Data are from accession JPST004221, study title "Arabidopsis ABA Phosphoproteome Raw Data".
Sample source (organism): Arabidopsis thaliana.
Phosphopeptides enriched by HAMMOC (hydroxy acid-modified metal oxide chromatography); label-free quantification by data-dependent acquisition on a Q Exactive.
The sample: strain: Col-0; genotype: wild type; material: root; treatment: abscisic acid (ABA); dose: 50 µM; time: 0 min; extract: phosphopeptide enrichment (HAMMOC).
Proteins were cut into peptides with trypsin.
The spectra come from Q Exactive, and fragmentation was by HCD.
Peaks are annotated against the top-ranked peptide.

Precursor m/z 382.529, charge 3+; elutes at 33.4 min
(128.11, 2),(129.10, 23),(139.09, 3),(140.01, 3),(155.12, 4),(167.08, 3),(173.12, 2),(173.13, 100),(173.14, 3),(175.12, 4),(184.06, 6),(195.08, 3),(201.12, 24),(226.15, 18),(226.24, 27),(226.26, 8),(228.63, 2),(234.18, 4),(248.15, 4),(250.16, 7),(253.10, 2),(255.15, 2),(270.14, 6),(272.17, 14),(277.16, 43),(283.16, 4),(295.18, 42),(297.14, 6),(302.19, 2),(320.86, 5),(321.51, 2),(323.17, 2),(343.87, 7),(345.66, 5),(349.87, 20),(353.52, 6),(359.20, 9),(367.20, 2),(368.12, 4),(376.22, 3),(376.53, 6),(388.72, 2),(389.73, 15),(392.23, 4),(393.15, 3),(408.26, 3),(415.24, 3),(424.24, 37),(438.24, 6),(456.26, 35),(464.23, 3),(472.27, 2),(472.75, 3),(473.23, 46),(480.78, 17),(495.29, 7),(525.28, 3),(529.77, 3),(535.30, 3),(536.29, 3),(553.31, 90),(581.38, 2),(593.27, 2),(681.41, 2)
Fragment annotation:
ion	m/z
y_1 +R	175.12
y_2 +P	272.17
y_3 +S	359.20
y_4 +P	456.26
y_4(2+)	228.63
y_5 +P	553.31
y_5(2+)	277.16
y_6 +K	681.41
y_7(2+) +P	389.73
y_8(2+) +S(ph)	473.23
y_9(2+) +L	529.77
y_9(3+)	353.52
b_2 +SL	201.12
b_3 +S(ph)	368.12
b_5 +PK	593.27
b_5(2+)	297.14
b_6(2+) +P	345.66
y_2-17	255.15
y_4-18	438.24
y_5-18	535.30
y_8-98(2+)	424.24
y_8-18(2+)	464.23
y_9-98(2+)	480.78
b_3-98	270.14
b_4-98	367.20
b_5-98	495.29
b_5-98(2+)	248.15
b_8-98(2+)	388.72
a_2	173.13
parent-98(3+)	349.87
parent-18(3+)	376.53
int PK	226.15
int S(ph)PK	393.15
Interpretation: SLS(ph)PKPPSPR
Confidence in the match: confident
Could also be: none
Modifications: phosphorylation on S3
Chemical formula: C47H81N14O17P
Calculated monoisotopic mass: 1144.5642 Da
Share of listed intensity explained: 74%
Bonds covered: 9 of 9
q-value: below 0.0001
Precursor neutral mass: 1144.565 Da
Residues whose order the peaks leave open: none